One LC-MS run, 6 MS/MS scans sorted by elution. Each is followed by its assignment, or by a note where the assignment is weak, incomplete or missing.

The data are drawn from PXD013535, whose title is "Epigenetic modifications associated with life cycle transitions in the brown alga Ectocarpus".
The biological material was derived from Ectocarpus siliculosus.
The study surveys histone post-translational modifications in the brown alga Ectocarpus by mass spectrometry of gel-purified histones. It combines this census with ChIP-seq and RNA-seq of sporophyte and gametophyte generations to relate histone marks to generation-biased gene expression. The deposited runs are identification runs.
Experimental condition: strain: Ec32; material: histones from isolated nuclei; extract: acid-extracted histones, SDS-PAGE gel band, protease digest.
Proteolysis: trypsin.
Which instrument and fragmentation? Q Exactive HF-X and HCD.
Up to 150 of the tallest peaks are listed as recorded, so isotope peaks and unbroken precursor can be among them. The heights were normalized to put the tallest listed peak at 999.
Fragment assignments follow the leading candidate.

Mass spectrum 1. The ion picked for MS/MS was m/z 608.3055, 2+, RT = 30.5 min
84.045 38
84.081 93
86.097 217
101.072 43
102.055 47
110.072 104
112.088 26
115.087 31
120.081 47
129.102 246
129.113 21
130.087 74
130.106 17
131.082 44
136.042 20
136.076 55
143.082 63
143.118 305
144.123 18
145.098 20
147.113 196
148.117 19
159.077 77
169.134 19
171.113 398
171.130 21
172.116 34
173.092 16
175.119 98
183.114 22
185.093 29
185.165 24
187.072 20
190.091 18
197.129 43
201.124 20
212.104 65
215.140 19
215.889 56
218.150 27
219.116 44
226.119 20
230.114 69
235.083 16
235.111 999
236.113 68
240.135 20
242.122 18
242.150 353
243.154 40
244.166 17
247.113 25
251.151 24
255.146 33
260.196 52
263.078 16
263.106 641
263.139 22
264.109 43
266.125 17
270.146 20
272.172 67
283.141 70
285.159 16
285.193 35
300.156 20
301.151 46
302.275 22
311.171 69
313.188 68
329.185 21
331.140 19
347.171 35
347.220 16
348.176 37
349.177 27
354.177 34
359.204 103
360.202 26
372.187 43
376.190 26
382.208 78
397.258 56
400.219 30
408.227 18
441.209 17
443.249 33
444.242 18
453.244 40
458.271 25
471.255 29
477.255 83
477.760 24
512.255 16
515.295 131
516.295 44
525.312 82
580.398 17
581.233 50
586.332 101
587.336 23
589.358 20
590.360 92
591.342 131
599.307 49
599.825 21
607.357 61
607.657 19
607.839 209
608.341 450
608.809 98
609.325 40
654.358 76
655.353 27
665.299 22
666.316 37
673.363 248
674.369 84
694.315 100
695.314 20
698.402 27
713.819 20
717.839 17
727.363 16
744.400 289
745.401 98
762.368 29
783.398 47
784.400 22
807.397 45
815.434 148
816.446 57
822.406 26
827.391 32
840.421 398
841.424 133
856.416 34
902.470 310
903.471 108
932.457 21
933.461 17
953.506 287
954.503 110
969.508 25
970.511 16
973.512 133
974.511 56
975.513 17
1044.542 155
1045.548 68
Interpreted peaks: 147.113 y1 +K; 260.196 y2 +I; 397.258 y3 +H; 525.312 y5 +GA; 654.358 y6 +E; 783.398 y7 +E; 840.421 y8 +G; 953.506 y9 +L; 477.255 y9^2; 263.106 b2 +M(diox)V; 376.190 b3 +L; 129.102 y1-H2O; 130.087 y1-NH3; 822.406 y8-H2O; 136.042 a1; 235.111 a2; 266.125 internal GAH; 300.156 internal LGE; 84.045 imm E-H2O; 84.081 imm K-NH3; 86.097 imm L/I; 102.055 imm E; 110.072 imm H; 130.106 y1-H2O isotope; 148.117 y1 isotope; 236.113 a2 isotope; 264.109 b2 isotope; 477.760 y9^2 isotope; 784.400 y7 isotope; 841.424 y8 isotope; 954.503 y9 isotope
Ranked matches: {"M(diox)VLGEEGAHIK": "moderate, 80%"}

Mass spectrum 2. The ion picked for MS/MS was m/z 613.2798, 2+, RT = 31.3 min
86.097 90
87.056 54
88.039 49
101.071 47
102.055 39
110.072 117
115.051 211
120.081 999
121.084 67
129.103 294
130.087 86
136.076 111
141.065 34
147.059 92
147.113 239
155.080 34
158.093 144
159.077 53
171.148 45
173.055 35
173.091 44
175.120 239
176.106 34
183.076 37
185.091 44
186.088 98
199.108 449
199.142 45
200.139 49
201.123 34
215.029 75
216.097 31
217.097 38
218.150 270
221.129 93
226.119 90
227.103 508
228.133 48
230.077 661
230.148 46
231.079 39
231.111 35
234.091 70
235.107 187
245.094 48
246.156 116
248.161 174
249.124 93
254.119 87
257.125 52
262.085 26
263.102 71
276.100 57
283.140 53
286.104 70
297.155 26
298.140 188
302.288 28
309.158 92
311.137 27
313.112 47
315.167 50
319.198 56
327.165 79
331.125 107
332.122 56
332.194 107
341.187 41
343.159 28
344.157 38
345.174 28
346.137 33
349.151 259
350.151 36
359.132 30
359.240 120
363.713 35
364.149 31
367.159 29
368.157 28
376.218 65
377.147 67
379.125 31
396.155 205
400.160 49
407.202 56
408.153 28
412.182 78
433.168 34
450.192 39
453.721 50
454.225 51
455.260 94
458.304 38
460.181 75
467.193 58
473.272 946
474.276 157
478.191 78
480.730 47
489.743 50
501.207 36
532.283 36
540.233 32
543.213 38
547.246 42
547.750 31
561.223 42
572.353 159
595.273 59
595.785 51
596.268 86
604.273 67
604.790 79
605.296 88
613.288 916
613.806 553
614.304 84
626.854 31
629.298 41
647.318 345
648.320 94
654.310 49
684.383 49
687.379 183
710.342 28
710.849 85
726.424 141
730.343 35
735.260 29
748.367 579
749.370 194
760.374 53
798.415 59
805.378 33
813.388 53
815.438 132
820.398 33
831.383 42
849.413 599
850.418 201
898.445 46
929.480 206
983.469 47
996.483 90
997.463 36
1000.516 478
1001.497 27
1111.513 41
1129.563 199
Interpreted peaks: 147.113 y1 +K; 248.161 y2 +T; 319.198 y3 +A; 376.218 y4 +G; 473.272 y5 +P; 647.318 y6 +C(pam); 748.367 y7 +T; 849.413 y8 +T; 996.483 y9 +F; 1111.513 y10 +D; 115.051 b2 +GG; 230.077 b3 +D; 377.147 b4 +F; 478.191 b5 +T; 129.103 y1-H2O; 130.087 y1-NH3; 230.148 y2-H2O; 455.260 y5-H2O; 489.743 y9-H2O^2; 359.132 b4-H2O; 460.181 b5-H2O; 87.056 a2; 349.151 a4; 604.273 precursor-H2O^2; 155.080 internal PG; 173.055 internal GD; 173.091 internal AT; 221.129 internal FT-CO; 226.119 internal PGA; 231.111 internal FT-H2O; 235.107 internal DF-CO; 249.124 internal FT; 263.102 internal DF; 276.100 internal TC(pam); 327.165 internal PGAT; 346.137 internal DFT-H2O; 364.149 internal DFT; 88.039 imm D; 120.081 imm F; 121.084 imm F isotope; 231.079 b3 isotope; 350.151 a4 isotope; 474.276 y5 isotope; 648.320 y6 isotope; 749.370 y7 isotope; 850.418 y8 isotope
Ranked matches: {"GGDFTTC(pam)PGATK": "high, 90%"}
Calculated mass: 1224.5445 Da
Precursor error: +0.5 ppm
Species: Ectocarpus siliculosus

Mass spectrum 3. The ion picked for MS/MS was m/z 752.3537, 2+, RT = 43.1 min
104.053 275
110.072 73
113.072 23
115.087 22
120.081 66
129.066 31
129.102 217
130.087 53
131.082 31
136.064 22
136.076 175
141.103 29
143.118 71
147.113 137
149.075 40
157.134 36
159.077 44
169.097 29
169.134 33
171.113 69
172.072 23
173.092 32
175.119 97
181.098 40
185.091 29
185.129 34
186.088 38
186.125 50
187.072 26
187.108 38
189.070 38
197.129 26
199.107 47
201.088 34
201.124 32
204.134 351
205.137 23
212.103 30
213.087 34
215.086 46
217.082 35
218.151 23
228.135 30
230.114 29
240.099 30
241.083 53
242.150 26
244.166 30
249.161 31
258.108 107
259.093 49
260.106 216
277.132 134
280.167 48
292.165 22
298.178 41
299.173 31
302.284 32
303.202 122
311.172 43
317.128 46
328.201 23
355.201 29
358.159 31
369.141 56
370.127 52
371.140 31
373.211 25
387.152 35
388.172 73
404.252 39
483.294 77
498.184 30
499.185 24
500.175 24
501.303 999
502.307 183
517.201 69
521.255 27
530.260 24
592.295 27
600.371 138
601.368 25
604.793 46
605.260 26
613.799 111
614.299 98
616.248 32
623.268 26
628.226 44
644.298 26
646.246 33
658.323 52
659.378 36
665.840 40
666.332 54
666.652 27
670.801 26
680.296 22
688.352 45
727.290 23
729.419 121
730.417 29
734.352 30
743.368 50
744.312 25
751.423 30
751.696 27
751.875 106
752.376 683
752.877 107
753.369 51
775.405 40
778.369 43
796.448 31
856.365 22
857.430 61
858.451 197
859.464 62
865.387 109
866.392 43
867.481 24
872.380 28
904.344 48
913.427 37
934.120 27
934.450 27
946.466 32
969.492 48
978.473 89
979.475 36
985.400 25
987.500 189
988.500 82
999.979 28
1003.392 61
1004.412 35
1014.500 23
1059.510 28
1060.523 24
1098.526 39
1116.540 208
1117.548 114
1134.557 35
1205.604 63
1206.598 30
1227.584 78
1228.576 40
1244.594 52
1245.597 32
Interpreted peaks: 147.113 y1 +K; 204.134 y2 +G; 303.202 y3 +V; 404.252 y4 +T; 501.303 y5 +P; 600.371 y6 +V; 729.419 y7 +E; 858.451 y8 +E; 987.500 y9 +E; 1116.540 y10 +E; 1244.594 y11 +Q; 129.066 b2 +AG; 260.106 b3 +M; 517.201 b5 +QE; 646.246 b6 +E; 904.344 b8 +EE; 1003.392 b9 +V; 129.102 y1-H2O; 130.087 y1-NH3; 186.125 y2-H2O; 187.108 y2-NH3; 483.294 y5-H2O; 969.492 y9-H2O; 1098.526 y10-H2O; 1227.584 y11-NH3; 613.799 y11-H2O^2; 371.140 b4-NH3; 500.175 b5-NH3; 985.400 b9-H2O; 169.134 internal VP-CO; 171.113 internal PT-CO; 181.098 internal PT-H2O; 189.070 internal GM; 197.129 internal VP; 199.107 internal PT; 201.124 internal TV; 230.114 internal QE-CO; 240.099 internal QE-H2O; 241.083 internal EE-H2O; 258.108 internal QE; 259.093 internal EE; 280.167 internal VPT-H2O; 298.178 internal VPT; 317.128 internal GMQ; 358.159 internal EEV; 369.141 internal QEE-H2O; 387.152 internal QEE; 104.053 imm M; 205.137 y2 isotope; 502.307 y5 isotope; 614.299 y11-H2O^2 isotope; 730.417 y7 isotope; 988.500 y9 isotope; 1117.548 y10 isotope; 1245.597 y11 isotope
Ranked matches: {"AGMQEEEEVPTVGK": "very high, 99%"}
Calculated mass: 1502.6923 Da
Precursor error: +0.4 ppm
Species: Ectocarpus siliculosus

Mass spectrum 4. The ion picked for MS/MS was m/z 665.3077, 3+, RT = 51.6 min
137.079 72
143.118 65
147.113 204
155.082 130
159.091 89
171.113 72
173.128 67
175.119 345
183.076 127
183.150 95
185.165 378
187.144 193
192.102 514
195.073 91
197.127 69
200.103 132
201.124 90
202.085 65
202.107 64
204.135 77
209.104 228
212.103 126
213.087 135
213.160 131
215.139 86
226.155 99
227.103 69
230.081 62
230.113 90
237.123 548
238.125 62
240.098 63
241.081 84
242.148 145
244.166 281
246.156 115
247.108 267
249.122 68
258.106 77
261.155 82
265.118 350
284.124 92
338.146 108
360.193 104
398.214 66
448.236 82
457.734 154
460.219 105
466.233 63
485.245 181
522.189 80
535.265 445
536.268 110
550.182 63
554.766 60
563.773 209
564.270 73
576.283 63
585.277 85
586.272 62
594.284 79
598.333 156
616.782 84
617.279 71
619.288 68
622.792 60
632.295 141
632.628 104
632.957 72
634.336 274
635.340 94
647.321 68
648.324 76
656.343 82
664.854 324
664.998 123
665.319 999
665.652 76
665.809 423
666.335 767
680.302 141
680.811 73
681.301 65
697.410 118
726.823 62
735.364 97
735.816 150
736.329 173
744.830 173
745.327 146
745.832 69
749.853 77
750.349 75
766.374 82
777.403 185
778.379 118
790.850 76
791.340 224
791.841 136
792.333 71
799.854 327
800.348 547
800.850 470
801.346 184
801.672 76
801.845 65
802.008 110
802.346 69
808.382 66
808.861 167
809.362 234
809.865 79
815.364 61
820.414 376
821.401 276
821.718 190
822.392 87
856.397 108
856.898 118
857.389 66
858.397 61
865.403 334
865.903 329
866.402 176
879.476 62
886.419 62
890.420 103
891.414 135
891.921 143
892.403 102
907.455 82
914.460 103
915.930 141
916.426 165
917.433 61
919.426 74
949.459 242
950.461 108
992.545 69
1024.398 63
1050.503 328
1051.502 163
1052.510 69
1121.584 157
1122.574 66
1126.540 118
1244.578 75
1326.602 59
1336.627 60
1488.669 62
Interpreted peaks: 175.119 y1 +R; 448.236 y3 +C(pam)V; 535.265 y4 +S; 634.336 y5 +V; 820.414 y6 +W; 949.459 y7 +E; 1050.503 y8 +T; 594.284 y9^2 +H; 1244.578 y10 +G; 622.792 y10^2; 680.302 y11^2 +D; 1488.669 y12 +E; 744.830 y12^2; 808.861 y13^2 +Q; 865.403 y14^2 +I; 915.930 y15^2 +T; 265.118 b2 +YT; 466.233 y7-H2O^2; 585.277 y9-H2O^2; 799.854 y13-H2O^2; 800.348 y13-NH3^2; 856.397 y14-H2O^2; 247.108 b2-H2O; 360.193 b3-H2O; 237.123 a2; 187.144 internal TI-CO; 197.127 internal TI-H2O; 215.139 internal TI; 230.113 internal QE-CO; 240.098 internal QE-H2O; 242.148 internal IQ; 258.106 internal QE; 460.219 internal VSC(pam)V; 159.091 imm W; 238.125 a2 isotope; 536.268 y4 isotope; 635.340 y5 isotope; 745.327 y12^2 isotope; 745.832 y12^2 2nd isotope; 800.850 y13-NH3^2 isotope; 801.346 y13-NH3^2 2nd isotope; 801.845 y13-NH3^2 3rd isotope; 809.362 y13^2 isotope; 809.865 y13^2 2nd isotope; 856.898 y14-H2O^2 isotope; 865.903 y14^2 isotope; 866.402 y14^2 2nd isotope; 916.426 y15^2 isotope; 950.461 y7 isotope; 1051.502 y8 isotope; 1052.510 y8 2nd isotope
Ranked matches: {"YTIQEDGHTEWVSC(pam)VR": "moderate, 70%"}

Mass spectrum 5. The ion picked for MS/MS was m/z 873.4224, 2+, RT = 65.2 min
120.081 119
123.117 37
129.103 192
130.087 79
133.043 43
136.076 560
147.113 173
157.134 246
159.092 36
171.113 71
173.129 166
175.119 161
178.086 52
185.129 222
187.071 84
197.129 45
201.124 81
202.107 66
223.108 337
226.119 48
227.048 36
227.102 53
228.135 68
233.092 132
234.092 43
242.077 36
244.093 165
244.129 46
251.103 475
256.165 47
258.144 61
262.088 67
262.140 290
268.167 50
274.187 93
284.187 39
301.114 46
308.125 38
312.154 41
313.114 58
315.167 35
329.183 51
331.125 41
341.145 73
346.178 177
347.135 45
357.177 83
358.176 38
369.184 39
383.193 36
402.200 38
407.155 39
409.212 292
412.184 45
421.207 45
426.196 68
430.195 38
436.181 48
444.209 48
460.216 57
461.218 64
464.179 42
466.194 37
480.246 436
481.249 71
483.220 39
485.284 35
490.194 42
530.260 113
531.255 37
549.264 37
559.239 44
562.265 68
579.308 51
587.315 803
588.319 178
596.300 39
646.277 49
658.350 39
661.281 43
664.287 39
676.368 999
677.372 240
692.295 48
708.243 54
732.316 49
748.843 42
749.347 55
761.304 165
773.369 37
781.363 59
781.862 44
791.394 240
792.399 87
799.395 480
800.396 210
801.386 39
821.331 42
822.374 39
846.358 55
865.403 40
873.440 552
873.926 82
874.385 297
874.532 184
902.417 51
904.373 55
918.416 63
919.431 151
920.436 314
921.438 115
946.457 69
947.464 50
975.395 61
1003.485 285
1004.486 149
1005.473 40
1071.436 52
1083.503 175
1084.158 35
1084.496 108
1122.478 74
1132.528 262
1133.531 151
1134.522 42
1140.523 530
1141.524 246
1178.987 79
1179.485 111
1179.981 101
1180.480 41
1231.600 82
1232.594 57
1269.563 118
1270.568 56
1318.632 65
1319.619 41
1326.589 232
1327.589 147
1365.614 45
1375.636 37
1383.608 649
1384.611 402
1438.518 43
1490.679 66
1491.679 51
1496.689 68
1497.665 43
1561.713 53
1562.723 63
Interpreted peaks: 175.119 y1 +R; 274.187 y2 +V; 587.315 y5 +PSE; 799.395 y7 +PD; 946.457 y8 +F; 1003.485 y9 +G; 1132.528 y10 +E; 1231.600 y11 +V; 1318.632 y12 +S; 1490.679 y14 +N(deam)G; 1561.713 y15 +A; 781.363 y15^2; 185.129 b2 +AI; 256.165 b3 +A; 596.300 b7-H2O; 1326.589 b14-NH3; 157.134 a2; 226.119 internal GSV-H2O; 244.093 internal AN(deam)G; 244.129 internal GSV; 331.125 internal AN(deam)GS; 357.177 internal IAN(deam)G; 120.081 imm F; 588.319 y5 isotope; 781.862 y15^2 isotope; 800.396 y7 isotope; 947.464 y8 isotope; 1004.486 y9 isotope; 1133.531 y10 isotope; 1232.594 y11 isotope; 1327.589 b14-NH3 isotope; 1491.679 y14 isotope; 1562.723 y15 isotope
Ranked matches: {"AIAN(deam)GSVEGFPDPSEVR": "very high, 98%"}
Calculated mass: 1744.8268 Da
Precursor error: +2.0 ppm
Species: Ectocarpus siliculosus

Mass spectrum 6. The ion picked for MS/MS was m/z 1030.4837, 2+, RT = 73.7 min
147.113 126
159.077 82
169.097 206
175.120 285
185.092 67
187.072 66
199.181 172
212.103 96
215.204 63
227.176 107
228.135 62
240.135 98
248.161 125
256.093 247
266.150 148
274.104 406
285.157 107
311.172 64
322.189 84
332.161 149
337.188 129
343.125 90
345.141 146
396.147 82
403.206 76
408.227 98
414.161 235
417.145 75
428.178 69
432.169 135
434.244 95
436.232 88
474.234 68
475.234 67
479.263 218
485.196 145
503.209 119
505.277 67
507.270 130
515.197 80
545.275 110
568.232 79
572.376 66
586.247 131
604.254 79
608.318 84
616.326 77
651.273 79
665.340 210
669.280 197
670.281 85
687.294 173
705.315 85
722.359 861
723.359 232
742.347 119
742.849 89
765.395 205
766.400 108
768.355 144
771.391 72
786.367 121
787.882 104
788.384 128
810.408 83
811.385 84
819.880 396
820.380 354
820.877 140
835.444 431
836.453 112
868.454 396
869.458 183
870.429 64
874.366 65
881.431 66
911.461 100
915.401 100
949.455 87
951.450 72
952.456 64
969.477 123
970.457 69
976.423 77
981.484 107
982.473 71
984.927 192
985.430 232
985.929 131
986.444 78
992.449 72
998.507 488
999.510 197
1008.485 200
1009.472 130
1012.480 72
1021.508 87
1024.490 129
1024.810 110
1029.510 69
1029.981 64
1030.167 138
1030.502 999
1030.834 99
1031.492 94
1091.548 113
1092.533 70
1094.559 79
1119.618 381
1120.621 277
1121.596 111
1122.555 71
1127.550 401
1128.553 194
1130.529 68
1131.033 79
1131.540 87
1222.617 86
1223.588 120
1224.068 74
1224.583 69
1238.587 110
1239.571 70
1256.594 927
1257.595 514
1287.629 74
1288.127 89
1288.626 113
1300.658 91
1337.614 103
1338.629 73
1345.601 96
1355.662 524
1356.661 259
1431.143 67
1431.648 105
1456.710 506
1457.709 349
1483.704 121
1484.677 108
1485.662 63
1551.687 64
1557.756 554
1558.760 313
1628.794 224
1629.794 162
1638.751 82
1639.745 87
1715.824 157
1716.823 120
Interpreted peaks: 175.120 y1 +R; 322.189 y2 +F; 436.232 y3 +N; 507.270 y4 +A; 608.318 y5 +T; 665.340 y6 +G; 722.359 y7 +G; 835.444 y8 +L; 998.507 y9 +Y; 1127.550 y10 +E; 1256.594 y11 +E; 1355.662 y12 +V; 1456.710 y13 +T; 1557.756 y14 +T; 1628.794 y15 +A; 1715.824 y16 +S; 951.450 y18^2 +DA; 159.077 b2 +AS; 274.104 b3 +D; 345.141 b4 +A; 432.169 b5 +S; 503.209 b6 +A; 604.254 b7 +T; 981.484 y9-NH3; 1238.587 y11-H2O; 1239.571 y11-NH3; 256.093 b3-H2O; 414.161 b5-H2O; 485.196 b6-H2O; 586.247 b7-H2O; 687.294 b8-H2O; 786.367 b9-H2O; 915.401 b10-H2O; 187.072 internal DA; 228.135 internal LGG; 723.359 y7 isotope; 836.453 y8 isotope; 999.510 y9 isotope; 1128.553 y10 isotope; 1257.595 y11 isotope; 1356.661 y12 isotope; 1457.709 y13 isotope; 1558.760 y14 isotope; 1629.794 y15 isotope; 1716.823 y16 isotope
Ranked matches: {"ASDASATTVEEYLGGTANFR": "very high, 99%"}
Calculated mass: 2058.9494 Da
Precursor error: +1.7 ppm
Species: Ectocarpus siliculosus